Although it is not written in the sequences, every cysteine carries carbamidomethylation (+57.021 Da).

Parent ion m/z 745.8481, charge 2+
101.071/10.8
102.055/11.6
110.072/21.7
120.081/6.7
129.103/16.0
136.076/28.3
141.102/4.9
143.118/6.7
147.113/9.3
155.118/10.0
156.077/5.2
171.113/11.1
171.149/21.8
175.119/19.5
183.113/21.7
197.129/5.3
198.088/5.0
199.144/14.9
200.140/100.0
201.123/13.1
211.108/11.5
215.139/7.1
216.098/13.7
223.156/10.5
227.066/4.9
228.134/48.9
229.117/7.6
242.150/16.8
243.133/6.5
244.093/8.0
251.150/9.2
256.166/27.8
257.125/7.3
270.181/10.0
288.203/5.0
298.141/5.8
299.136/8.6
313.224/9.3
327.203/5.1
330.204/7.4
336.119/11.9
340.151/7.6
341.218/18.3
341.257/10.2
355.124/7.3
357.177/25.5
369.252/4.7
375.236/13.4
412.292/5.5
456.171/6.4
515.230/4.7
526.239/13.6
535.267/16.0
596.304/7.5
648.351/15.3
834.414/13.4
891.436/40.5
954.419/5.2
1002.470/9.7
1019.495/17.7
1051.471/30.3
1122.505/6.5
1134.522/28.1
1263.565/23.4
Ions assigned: 175.119 -> y1, 288.203 -> y2, 375.236 -> y3, 535.267 -> y4, 648.351 -> y5, 834.414 -> y7, 891.436 -> y8, 1019.495 -> y9, 1134.522 -> y10, 1263.565 -> y11, 228.134 -> b2, 357.177 -> b3, 1002.470 -> y9-NH3, 211.108 -> b2-NH3, 340.151 -> b3-NH3, 200.140 -> a2, 183.113 -> int. SL-H2O, 201.123 -> int. SL, 215.139 -> int. LE-CO, 216.098 -> int. DQ-CO, 243.133 -> int. LE, 244.093 -> int. DQ, 101.071 -> immonium Q, 102.055 -> immonium E
Possible peptides: {"NLEDQGGELCSLR": "firm"}
Chemical formula: C59H99N19O24S
Error: -1.0 ppm
Share of listed intensity explained: 53%
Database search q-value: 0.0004
Protein: Histidine--tRNA ligase, mitochondrial (HTS1, P07263)
Residues: 115-127
Termini: one end was not made by the enzyme

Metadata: In terms of species, the sample is from Saccharomyces cerevisiae. Sample details: material: affinity-purified protein complexes from cell lysate; medium: YPD rich medium; time: grown to OD600 1.0; extract: anti-FLAG or IgG bead affinity purification, on-bead trypsin digest. Digestion of the proteins employed trypsin. MS/MS on Q Exactive HF, fragmentation by HCD.